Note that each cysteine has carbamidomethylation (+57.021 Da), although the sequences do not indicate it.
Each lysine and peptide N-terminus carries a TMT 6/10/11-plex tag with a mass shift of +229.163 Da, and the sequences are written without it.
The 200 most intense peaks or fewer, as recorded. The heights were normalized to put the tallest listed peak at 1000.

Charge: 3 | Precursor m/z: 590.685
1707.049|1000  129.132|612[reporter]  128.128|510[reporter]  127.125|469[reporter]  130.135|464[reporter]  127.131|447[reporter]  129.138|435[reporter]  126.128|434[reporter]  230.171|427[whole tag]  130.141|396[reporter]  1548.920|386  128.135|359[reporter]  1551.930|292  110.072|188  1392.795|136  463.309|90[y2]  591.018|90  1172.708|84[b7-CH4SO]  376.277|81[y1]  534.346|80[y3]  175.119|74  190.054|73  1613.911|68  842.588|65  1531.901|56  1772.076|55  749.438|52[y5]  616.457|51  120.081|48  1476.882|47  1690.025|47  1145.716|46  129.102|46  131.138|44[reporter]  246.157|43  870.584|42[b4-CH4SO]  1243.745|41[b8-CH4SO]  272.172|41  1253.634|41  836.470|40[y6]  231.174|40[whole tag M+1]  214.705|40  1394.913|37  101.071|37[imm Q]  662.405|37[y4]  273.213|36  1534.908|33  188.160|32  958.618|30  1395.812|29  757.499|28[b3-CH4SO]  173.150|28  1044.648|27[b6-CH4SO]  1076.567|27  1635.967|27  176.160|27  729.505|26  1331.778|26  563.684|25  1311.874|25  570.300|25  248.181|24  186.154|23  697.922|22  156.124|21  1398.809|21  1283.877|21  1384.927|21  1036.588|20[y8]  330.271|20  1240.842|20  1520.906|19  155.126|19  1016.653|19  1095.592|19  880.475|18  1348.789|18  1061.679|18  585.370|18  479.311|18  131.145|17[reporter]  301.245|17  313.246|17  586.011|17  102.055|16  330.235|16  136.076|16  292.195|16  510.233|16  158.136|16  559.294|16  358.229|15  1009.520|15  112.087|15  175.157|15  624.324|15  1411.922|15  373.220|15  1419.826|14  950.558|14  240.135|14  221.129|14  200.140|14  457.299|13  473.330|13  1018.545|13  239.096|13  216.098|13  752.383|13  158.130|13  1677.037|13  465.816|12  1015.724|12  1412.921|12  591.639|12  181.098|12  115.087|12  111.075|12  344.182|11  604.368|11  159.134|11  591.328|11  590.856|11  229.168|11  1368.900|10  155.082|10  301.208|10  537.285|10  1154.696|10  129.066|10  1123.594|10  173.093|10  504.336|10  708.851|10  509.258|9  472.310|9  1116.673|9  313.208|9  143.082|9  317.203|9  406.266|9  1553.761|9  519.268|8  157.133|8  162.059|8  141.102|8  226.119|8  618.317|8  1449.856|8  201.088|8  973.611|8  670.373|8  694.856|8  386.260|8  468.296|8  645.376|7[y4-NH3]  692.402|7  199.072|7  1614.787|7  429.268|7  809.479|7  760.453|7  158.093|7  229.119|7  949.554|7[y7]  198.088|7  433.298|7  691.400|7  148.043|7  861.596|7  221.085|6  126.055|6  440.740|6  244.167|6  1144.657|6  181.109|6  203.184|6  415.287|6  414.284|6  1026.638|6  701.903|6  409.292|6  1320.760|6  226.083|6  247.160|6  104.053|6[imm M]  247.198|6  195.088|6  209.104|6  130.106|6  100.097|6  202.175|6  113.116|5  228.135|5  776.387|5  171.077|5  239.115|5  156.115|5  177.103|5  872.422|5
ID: M(ox)KSLSSQASK, very likely
Modified residues: oxidation on M1
Molecular formula: C67[13C]12H139N16[15N]3O23S
Calculated monoisotopic mass: 1769.0326 Da
Cleavages seen: 8 of 9
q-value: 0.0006
Organism: Homo sapiens

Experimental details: Source organism: Homo sapiens. Experimental condition: strain: iPSC line with NKX2-1 GFP and SFTPC tdTomato reporters; material: iPSC-derived alveolar epithelial type 2 cells; genotype: doxycycline-inducible KRAS G12D in AAVS1; extract: whole proteome; tmt mix: doxycycline vs vehicle. The proteins had been digested by trypsin. MS used: Q Exactive HF-X. Fragments with a clear isotope pattern were recalculated as singly charged ions.